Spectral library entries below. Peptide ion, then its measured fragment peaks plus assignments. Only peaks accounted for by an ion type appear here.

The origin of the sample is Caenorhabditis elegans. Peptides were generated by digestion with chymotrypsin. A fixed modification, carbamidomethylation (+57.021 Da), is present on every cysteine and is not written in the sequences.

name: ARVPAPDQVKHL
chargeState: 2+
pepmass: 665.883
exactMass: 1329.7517
ions:
  - [169.097, 5, "int. PA"]
  - [211.119, 25, "b(2)-NH3"]
  - [228.146, 17, "b(2)"]
  - [228.171, 10, "int. VK"]
  - [251.150, 20, "y(2)-H2O"]
  - [266.161, 17, "int. KH"]
  - [269.161, 100, "y(2)"]
  - [299.219, 8, "a(3)"]
  - [310.188, 7, "b(3)-NH3"]
  - [327.214, 11, "b(3)"]
  - [341.146, 16, "int. PDQ"]
  - [397.256, 8, "y(3)"]
  - [440.215, 9, "int. PDQV"]
  - [467.310, 6, "a(5)"]
  - [495.305, 20, "b(5)"]
  - [608.306, 6, "int. PAPDQV"]
  - [707.384, 74, "b(7)"]
  - [835.443, 24, "b(8)"]
  - [906.517, 37, "a(9)"]
  - [934.513, 18, "b(9)"]
  - [1062.606, 79, "b(10)"]
  - [1171.672, 9, "a(11)"]
  - [1181.656, 52, "b(11)-H2O"]
  - [1199.666, 6, "b(11)"]
Confidence: 99%

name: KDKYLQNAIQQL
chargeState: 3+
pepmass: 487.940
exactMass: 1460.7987
ions:
  - [132.102, 49, "y(1)"]
  - [136.076, 21, "Y immonium"]
  - [158.093, 14, "int. NA-CO"]
  - [186.088, 16, "int. NA"]
  - [242.150, 78, "y(2)-H2O"]
  - [243.110, 12, "int. QN"]
  - [299.172, 10, "int. NAI"]
  - [314.147, 10, "int. QNA"]
  - [472.255, 18, "b(8)-H2O 2+"]
  - [517.278, 12, "b(4)-H2O"]
  - [535.289, 15, "b(4)"]
  - [648.373, 27, "b(5)"]
  - [759.407, 12, "b(6)-NH3"]
  - [776.431, 27, "b(6)"]
  - [873.448, 19, "b(7)-NH3"]
  - [890.475, 23, "b(7)"]
  - [933.517, 47, "a(8)"]
  - [944.488, 62, "b(8)-NH3"]
  - [961.511, 100, "b(8)"]
  - [1046.602, 30, "a(9)"]
  - [1074.595, 33, "b(9)"]
Confidence: 99%

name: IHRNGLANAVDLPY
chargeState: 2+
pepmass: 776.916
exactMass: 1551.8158
ions:
  - [186.088, 2, "int. AN"]
  - [251.150, 4, "b(2)"]
  - [279.134, 50, "y(2)"]
  - [381.723, 2, "b(7) 2+"]
  - [407.251, 2, "b(3)"]
  - [430.231, 2, "b(8)-NH3 2+"]
  - [523.798, 3, "b(10) 2+"]
  - [572.798, 4, "b(11)-NH3 2+"]
  - [663.407, 2, "a(6)"]
  - [674.378, 2, "b(6)-NH3"]
  - [691.401, 4, "b(6)"]
  - [876.481, 19, "b(8)"]
  - [919.523, 5, "a(9)"]
  - [930.487, 2, "b(9)-NH3"]
  - [947.518, 28, "b(9)"]
  - [1018.592, 6, "a(10)"]
  - [1029.566, 2, "b(10)-NH3"]
  - [1046.587, 5, "b(10)"]
  - [1144.586, 5, "b(11)-NH3"]
  - [1161.614, 100, "b(11)"]
  - [1246.706, 3, "a(12)"]
  - [1274.699, 15, "b(12)"]
Confidence: 99%